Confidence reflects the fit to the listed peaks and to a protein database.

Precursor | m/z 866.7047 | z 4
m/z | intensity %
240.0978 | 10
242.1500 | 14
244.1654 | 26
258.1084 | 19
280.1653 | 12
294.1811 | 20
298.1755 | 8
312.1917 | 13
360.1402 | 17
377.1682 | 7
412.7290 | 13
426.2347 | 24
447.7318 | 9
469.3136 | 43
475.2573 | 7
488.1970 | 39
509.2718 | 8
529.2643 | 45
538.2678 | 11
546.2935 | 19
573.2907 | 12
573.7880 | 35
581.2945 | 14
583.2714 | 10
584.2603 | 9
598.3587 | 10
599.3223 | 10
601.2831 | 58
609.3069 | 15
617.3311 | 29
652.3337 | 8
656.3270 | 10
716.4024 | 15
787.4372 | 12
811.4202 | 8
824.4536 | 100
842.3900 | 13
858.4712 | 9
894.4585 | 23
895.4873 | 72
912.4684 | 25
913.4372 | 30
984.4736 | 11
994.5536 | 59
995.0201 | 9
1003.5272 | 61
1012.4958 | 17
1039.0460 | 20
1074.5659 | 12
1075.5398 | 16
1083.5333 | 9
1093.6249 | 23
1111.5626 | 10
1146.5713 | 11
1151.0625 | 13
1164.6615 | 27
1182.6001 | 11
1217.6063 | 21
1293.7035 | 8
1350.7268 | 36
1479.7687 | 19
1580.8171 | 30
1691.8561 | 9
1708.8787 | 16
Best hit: TEEQIPLTYAAVAAPTVQTEGEAVVAPEEPKPK (confidence 0.99)
Modified residues: none | Molecular formula: C154H247N37O53 | Calculated mass: 3462.7770 Da | Precursor mass error: +3.7 ppm | Share of listed intensity explained: 78% | Protein match: Caveolin-1 (cav-1, Q94051) | Location: 9-41 | Precursor neutral mass: 3462.790 Da
Annotation: y2 244.1654, y4 469.3136, y5 598.3587, y7 824.4536, y7²⁺ 412.7290, y8 895.4873, y9 994.5536, y10 1093.6249, y11 1164.6615, y12 1293.7035, y13 1350.7268, y14 1479.7687, y15 1580.8171, y16 1708.8787, y19²⁺ 1003.5272, y20²⁺ 1039.0460, y21²⁺ 1074.5659, b3 360.1402, b4 488.1970, b5 601.2831, b7 811.4202, b8 912.4684, b9 1075.5398, b10 1146.5713, b11 1217.6063, y16-NH3 1691.8561, y19-NH3²⁺ 995.0201, b5-H2O 583.2714, b5-NH3 584.2603, b8-H2O 894.4585, a5 573.2907, internal-EQ-H2O 240.0978, internal-QI 242.1500, internal-EQ 258.1084, internal-PTV-H2O 280.1653, internal-PLT-H2O 294.1811, internal-PTV 298.1755, internal-PLT 312.1917, internal-PTVQ 426.2347, internal-PLTY 475.2573, internal-PLTYA 546.2935, internal-PEEPK 581.2945, internal-PLTYAA 617.3311, internal-PTVQTE 656.3270

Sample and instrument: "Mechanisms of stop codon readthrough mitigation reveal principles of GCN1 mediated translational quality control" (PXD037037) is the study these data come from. Species in the dataset: Caenorhabditis elegans and Homo sapiens. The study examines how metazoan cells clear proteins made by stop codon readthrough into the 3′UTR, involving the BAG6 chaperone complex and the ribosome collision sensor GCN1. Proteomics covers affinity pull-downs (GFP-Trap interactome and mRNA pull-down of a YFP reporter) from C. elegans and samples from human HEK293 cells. Protease: trypsin. Mass spectrometer: Q Exactive HF. Fragmentation method: HCD.